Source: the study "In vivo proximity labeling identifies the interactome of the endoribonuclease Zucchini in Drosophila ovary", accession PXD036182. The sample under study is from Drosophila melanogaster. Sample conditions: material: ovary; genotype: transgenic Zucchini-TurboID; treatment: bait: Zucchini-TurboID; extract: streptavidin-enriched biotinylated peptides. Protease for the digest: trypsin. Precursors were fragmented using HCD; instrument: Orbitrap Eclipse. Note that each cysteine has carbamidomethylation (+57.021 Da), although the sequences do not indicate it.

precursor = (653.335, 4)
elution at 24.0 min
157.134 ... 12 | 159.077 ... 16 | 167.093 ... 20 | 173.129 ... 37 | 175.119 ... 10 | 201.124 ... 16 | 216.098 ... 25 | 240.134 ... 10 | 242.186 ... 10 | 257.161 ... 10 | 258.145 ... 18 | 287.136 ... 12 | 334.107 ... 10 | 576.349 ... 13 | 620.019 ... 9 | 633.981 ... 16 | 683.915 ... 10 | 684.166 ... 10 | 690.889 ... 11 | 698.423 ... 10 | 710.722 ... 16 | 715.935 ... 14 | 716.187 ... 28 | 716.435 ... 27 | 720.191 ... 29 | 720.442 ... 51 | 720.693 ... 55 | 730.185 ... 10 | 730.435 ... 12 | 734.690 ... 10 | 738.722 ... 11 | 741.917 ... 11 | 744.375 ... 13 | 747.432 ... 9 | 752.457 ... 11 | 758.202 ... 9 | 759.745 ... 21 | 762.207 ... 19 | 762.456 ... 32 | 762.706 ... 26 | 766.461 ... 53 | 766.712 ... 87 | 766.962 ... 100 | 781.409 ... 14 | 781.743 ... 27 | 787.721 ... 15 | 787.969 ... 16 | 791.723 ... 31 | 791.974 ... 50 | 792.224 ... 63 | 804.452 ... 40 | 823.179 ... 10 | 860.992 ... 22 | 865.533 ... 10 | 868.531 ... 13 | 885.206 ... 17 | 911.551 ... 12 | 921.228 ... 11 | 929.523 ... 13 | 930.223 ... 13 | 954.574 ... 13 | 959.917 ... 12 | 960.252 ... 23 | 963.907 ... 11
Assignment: DAM[+15.9949]FSGQHINITENRAVLHTALR
Confidence in the match: probable
Modified residues: oxidation on M3
Calculated monoisotopic mass: 2609.3133 Da
Bond coverage: 8 of 22
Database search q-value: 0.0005
Source protein: Glucose-6-phosphate isomerase (Pgi, P52029)
Taxon: Drosophila melanogaster
Neutral mass: 2609.311 Da
Order not shown by the fragments: D1-M3, S5-Q7, T12-L22
Peak identities:
- a(2), 159.077
- y(1), 175.119
- b(3), 334.107
- y(16)^3+, 620.019
- y(12)^2+, 690.889
- y(19)^3+, 710.722
- y(13)^2+, 747.432
- y(20)^3+, 759.745
- y(14)^2+, 804.452
- y(15)^2+, 860.992
- y(16)^2+, 929.523